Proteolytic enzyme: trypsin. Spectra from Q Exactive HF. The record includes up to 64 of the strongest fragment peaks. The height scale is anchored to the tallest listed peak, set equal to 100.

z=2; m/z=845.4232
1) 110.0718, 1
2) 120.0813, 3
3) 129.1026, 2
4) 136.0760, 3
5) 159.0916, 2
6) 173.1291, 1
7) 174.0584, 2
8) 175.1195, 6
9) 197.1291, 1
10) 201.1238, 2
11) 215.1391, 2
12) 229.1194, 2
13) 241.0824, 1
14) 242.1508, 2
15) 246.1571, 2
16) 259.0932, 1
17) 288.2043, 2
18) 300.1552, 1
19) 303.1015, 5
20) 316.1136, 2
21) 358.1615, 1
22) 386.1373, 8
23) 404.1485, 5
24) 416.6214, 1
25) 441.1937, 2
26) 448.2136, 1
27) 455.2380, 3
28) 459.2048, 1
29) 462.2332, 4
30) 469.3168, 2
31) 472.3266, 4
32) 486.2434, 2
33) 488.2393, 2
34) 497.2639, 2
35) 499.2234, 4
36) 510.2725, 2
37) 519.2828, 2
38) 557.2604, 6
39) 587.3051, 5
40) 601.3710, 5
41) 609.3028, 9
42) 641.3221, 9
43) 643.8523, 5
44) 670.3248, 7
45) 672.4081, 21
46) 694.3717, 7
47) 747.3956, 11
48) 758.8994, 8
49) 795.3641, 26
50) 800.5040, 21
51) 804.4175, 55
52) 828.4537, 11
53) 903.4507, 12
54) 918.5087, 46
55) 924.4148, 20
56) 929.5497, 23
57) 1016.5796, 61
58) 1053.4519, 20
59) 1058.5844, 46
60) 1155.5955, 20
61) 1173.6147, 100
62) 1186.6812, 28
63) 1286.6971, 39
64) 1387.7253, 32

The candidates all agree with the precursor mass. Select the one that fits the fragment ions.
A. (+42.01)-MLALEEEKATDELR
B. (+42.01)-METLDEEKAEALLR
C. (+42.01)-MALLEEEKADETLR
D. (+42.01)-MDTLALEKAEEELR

B; (+42.01)-METLDEEKAEALLR. The number of matched b and y ions is 4 for A, 18 for B, 4 for C and 4 for D.

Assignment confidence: 0.99
Fragment assignments: 174.06 -> b1 | 175.12 -> y1 | 197.13 -> int TL-H2O | 201.12 -> int LD-CO | 215.14 -> int TL | 229.12 -> int LD | 241.08 -> int EE-H2O | 259.09 -> int EE | 288.20 -> y2 | 303.10 -> b2 | 358.16 -> int LDE | 386.14 -> b3-H2O | 404.15 -> b3 | 472.33 -> y4 | 499.22 -> b4-H2O | 587.31 -> y10^2 | 601.37 -> y5 | 643.85 -> y11^2 | 672.41 -> y6 | 694.37 -> y12^2 | 758.90 -> y13^2 | 800.50 -> y7 | 929.55 -> y8 | 1058.58 -> y9 | 1155.60 -> y10-H2O | 1173.61 -> y10 | 1286.70 -> y11 | 1387.73 -> y12